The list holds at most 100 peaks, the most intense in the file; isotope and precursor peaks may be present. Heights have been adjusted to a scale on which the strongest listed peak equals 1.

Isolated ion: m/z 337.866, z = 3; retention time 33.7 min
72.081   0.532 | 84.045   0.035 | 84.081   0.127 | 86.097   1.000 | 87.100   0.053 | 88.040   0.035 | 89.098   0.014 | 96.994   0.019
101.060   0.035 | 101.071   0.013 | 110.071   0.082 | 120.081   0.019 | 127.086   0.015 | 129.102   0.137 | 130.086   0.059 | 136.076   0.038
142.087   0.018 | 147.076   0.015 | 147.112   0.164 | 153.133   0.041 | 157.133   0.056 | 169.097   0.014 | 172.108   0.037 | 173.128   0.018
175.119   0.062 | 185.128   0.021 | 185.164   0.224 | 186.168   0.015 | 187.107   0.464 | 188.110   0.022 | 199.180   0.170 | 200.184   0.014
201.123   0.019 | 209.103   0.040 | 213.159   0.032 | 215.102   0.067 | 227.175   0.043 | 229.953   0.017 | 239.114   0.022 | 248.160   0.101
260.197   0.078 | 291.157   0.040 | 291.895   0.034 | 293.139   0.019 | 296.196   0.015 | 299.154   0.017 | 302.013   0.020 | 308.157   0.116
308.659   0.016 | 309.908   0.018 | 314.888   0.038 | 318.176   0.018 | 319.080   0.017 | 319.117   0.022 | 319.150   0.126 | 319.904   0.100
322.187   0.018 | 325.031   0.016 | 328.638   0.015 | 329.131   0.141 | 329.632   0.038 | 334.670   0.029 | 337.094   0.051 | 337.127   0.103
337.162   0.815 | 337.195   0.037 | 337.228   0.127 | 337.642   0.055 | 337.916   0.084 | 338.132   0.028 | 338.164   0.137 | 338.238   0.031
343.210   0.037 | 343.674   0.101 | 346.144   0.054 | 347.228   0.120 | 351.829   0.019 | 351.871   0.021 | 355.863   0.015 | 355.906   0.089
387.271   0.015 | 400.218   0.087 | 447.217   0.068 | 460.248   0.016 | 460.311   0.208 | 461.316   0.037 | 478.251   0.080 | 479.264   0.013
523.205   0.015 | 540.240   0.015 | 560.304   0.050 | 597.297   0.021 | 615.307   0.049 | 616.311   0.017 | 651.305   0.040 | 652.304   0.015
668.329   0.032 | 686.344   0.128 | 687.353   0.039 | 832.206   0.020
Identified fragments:
y1 +K	147.112
y2 +T	248.160
y4 +TE	478.251
y5 +H	615.307
y5²⁺	308.157
y6 +A	686.344
y6²⁺	343.674
y7²⁺ +I	400.218
b2 +VI	213.159
y1-H2O	129.102
y1-NH3	130.086
y5-H2O	597.297
y5-H2O²⁺	299.154
y6-H2O	668.329
y6-H2O²⁺	334.670
a2	185.164
internal-IA-CO	157.133
internal-IA	185.128
internal-II-CO	199.180
internal-AH	209.103
internal-II	227.175
internal-HT	239.114
internal-IAH	322.187
imm. V	72.081
imm. E-H2O	84.045
imm. K-NH3	84.081
imm. L/I	86.097
imm. H	110.071
imm. L/I iso1	87.100
a2 iso1	186.168
internal-II-CO iso1	200.184
y5²⁺ iso1	308.659
y5 iso1	616.311
y6 iso1	687.353
ID: VIIAHTETK
Est. probability: 0.99
Alternative assignments: none
Mods: none | Monoisotopic mass: 1010.5760 Da | Explained intensity: 47% | Cleavages seen: 6 of 8 | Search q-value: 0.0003 | Precursor neutral mass: 1010.576 Da

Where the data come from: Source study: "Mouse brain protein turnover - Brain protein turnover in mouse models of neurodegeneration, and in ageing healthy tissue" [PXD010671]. Origin (species): Mus musculus. Experimental condition: medium: heavy lysine (13C6-lysine) diet. Peptides were generated by digestion with trypsin. Recorded with HCD fragmentation (instrument: Q Exactive).